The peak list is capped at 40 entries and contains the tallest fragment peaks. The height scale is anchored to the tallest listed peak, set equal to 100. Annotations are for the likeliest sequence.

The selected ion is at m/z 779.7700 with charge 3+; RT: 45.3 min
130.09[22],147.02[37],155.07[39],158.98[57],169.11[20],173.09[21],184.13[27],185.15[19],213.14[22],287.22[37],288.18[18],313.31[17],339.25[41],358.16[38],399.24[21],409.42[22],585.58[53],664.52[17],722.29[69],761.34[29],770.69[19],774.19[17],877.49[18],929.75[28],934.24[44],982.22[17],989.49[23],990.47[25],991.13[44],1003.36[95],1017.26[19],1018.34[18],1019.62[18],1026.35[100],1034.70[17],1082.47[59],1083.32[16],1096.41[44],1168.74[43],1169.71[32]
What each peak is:
y1-NH3+	130.09
y1+	147.02
imm(W)	158.98
b2+	287.22
b3+	358.16
y17+++	722.29
prec-H2O+++	774.19
y13++	877.49
b15++	929.75
y14++	934.24
y15++	990.47
b16++	1003.36
y16-H2O++	1017.26
y16++	1026.35
y17++	1082.47
b17++	1096.41
b10+	1168.74
y8+	1169.71
Putative IDs:
* [Acetyl]-MLALISRLLDWFRSLFWK, probability 0.99
Precursor error: +0.6 ppm
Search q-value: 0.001
Organism: Mus musculus
Residues whose order the peaks leave open: S6-D10, W11-L15

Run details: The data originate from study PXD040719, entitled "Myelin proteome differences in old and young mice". Species sampled: Mus musculus. Sample details: strain: C57BL/6J; material: sciatic nerve myelin fraction (pooled nerves); extract: myelin isolated by sucrose gradient ultracentrifugation. Protein digestion was performed with trypsin. Precursors were fragmented using HCD; instrument: Orbitrap Fusion Lumos. Fragments were measured at unit resolution, so match them within 0.5 m/z.